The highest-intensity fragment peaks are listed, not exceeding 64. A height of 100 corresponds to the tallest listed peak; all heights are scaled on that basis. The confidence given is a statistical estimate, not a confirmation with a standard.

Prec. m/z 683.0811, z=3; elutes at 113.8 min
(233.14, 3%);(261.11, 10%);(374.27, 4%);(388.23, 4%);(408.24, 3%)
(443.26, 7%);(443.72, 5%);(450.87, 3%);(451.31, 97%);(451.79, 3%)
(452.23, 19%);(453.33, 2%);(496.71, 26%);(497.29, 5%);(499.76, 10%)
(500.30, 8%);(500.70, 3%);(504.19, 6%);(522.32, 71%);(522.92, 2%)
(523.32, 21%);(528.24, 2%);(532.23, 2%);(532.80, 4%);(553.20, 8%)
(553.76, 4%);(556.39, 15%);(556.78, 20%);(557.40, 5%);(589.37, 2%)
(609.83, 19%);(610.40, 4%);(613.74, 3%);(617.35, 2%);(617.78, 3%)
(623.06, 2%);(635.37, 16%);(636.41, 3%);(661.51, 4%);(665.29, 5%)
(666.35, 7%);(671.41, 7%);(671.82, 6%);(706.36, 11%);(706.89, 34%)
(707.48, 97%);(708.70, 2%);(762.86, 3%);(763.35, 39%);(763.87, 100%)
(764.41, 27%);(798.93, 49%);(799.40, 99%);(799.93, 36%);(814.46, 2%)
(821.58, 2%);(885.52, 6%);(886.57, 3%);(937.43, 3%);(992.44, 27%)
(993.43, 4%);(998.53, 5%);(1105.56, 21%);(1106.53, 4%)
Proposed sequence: [TMTpro]-APDLLALLDDALAK[TMTpro]
Confidence in the match: 99%
Lower-ranked matches: nothing close
Calculated mass: 2046.2222 Da; Error: -0.3 ppm; Matched intensity: 47%; Bond coverage: 9 of 13; Protein: Putative D-aminoacylase (KY5_5126c, A0A291QF86); Measured neutral mass: 2046.221 Da; Residues whose order the peaks leave open: A1-L5
Peak assignments: y(1) 451.31; b(7)^2 499.76; y(2) 522.32; b(8)^2 556.78; y(3) 635.37; y(3)+i 636.41; b(10)^2 671.41; y(4) 706.36; b(11)^2 706.89; b(12)^2 763.87; b(13)^2 799.40; b(5) 814.46; y(5) 821.58; b(6) 885.52; b(6)+i 886.57; b(7) 998.53

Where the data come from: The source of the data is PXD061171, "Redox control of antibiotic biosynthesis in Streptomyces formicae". organism=Streptomyces formicae. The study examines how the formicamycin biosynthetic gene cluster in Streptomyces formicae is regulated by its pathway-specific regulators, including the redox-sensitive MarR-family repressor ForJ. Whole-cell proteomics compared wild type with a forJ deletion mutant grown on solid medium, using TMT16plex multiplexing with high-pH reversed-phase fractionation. Experimental condition: material: whole-cell biomass; medium: SFM agar; time: 5 days growth. Enzyme used for proteolysis: trypsin. Run on Orbitrap Eclipse, fragmented with CID. Expect fragment mass errors of up to 0.5 m/z.